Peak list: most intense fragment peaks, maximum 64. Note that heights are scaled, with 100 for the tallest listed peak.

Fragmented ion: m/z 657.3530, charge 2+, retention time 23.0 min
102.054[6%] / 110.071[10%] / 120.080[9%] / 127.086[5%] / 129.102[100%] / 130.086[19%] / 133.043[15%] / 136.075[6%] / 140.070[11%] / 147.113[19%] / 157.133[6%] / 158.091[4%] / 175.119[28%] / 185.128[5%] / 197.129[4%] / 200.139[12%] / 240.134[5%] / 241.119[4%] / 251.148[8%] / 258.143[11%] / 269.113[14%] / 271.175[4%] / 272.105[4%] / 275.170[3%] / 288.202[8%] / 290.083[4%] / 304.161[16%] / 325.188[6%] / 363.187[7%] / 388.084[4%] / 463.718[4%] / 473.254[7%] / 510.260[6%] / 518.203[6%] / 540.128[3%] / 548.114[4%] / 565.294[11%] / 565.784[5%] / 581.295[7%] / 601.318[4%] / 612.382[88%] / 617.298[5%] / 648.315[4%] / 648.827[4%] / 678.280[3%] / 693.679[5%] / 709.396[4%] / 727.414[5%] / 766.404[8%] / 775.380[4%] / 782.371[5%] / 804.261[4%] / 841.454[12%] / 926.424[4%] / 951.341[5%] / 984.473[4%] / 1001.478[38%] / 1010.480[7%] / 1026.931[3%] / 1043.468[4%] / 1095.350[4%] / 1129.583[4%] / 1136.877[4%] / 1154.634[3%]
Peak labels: 175.119 [y1], 288.202 [y2], 612.382 [y5], 727.414 [y6], 841.454 [y7], 1001.478 [y8], 1129.583 [y9], 565.294 [y9^2], 185.128 [b2], 473.254 [b4], 158.091 [y1-NH3], 271.175 [y2-NH3], 709.396 [y6-H2O], 157.133 [a2], 325.188 [int PNI], 518.203 [int KC(cam)ND], 133.043 [imm C(cam)]
Best match: LAKC(cam)NDPNIIR (confidence 99%)
Mods: carbamidomethylation on C4
Elemental formula: C55H96N18O17S
Mass error: -0.5 ppm
Bond coverage: 7 of 10
Precursor neutral mass: 1312.691 Da
Order not shown by the fragments: L1-A2, P7-I9

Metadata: Recorded for this sample: run type: standard. Ion dissociation was performed by HCD. Material: synthetic peptides.